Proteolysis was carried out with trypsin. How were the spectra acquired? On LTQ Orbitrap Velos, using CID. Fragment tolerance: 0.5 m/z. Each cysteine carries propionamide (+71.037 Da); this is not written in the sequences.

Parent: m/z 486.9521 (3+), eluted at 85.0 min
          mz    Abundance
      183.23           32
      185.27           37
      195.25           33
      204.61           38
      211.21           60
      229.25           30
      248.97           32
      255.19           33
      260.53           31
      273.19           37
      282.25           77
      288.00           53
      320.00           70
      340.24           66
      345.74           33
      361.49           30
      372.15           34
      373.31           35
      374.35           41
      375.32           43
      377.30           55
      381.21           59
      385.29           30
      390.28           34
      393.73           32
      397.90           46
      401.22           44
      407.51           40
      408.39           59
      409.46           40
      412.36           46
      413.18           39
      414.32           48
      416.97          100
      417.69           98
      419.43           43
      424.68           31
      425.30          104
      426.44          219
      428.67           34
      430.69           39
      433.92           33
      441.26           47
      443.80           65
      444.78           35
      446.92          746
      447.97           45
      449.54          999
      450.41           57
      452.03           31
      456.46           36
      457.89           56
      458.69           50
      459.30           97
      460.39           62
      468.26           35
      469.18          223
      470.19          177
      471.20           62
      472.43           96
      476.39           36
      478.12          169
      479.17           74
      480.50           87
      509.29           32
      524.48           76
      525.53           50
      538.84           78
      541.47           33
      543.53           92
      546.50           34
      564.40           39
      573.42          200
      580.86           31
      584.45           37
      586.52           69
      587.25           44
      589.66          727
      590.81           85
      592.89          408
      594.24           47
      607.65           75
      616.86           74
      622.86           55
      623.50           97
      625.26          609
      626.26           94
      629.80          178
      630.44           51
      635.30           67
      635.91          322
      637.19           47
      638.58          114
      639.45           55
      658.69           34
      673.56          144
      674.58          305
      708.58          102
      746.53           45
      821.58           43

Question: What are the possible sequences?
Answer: LPAPLDTINVHLR
Assignment confidence: firm, 99%

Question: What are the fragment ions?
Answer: 211.21 [b2] | 282.25 [b3] | 425.30 [y3] | 449.54 [y12³⁺] | 459.30 [b9-H2O²⁺] | 524.48 [y4] | 589.66 [y10²⁺] | 625.26 [y11²⁺] | 638.58 [y5] | 639.45 [y5 13C] | 673.56 [y12²⁺] | 708.58 [b7] | 821.58 [b8]